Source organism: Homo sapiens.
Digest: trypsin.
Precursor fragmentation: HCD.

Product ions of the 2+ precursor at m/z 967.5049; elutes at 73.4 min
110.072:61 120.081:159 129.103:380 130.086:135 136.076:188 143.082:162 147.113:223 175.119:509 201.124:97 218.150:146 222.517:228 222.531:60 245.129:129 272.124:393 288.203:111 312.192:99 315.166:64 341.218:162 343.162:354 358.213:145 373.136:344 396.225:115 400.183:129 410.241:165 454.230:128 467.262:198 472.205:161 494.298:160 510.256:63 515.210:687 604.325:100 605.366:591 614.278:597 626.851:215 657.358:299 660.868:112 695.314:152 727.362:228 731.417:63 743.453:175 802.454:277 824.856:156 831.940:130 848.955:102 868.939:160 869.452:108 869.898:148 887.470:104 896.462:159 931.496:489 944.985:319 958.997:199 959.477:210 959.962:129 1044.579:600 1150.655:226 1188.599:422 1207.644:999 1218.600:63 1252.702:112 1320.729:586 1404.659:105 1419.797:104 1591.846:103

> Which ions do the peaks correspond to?
y1 +R (175.119), y7 (731.417), y8 +A (802.454), y9 +E (931.496), y10 +I (1044.579), y11 +Y (1207.644), y11++ (604.325), y12 +I (1320.729), y12++ (660.868), y13 +V (1419.797), y15 +GD (1591.846), y16++ +A (831.940), y17++ +E (896.462), b1 +(+43.01)-V (143.082), b2 +E (272.124), b3 +A (343.162), b4 +G (400.183), b5 +D (515.210), b6 +V (614.278), b7 +I (727.362), b13 (1404.659), a3 (315.166), parent-NH3++ (958.997), int. EAGD (373.136), imm. Y (136.076)

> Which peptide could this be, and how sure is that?
(+43.01)-VEAGDVIYIEANSGAVKR [firm, 99%]

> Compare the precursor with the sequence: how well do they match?
The calculated m/z comes out at 967.5025, for an error of +2.5 ppm.